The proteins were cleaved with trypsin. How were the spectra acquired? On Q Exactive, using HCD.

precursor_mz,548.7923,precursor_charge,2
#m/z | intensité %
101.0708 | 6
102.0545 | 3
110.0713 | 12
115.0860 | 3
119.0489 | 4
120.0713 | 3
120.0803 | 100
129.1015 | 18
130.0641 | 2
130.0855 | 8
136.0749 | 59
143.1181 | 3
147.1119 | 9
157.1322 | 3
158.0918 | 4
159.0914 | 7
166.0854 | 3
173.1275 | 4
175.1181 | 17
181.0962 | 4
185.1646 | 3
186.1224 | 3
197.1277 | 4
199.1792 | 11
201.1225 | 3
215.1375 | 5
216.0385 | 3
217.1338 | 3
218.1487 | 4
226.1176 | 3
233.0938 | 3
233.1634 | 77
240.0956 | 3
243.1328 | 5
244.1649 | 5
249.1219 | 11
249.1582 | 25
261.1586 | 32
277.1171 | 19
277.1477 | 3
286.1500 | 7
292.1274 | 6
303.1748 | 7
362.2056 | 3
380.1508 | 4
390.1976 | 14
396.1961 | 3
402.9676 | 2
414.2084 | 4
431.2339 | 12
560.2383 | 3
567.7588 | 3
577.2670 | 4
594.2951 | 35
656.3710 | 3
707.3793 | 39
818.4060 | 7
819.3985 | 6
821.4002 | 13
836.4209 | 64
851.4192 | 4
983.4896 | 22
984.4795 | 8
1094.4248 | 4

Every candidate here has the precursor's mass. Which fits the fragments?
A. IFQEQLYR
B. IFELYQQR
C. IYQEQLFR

B, namely IFELYQQR.

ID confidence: confident
Peak identities:
101.07: imm(Q)
102.05: imm(E)
120.08: imm(F)
136.07: imm(Y)
158.09: y1-NH3
175.12: y1
215.14: internal EL-CO
233.16: a2
243.13: internal EL
249.12: internal FE-CO
261.16: b2
277.12: internal FE
286.15: y2-NH3
292.13: internal YQ
303.17: y2
362.21: a3
390.20: b3
414.21: y3-NH3
431.23: y3
577.27: y4-NH3
594.30: y4
707.38: y5
818.41: y6-H2O
819.40: y6-NH3
836.42: y6
983.49: y7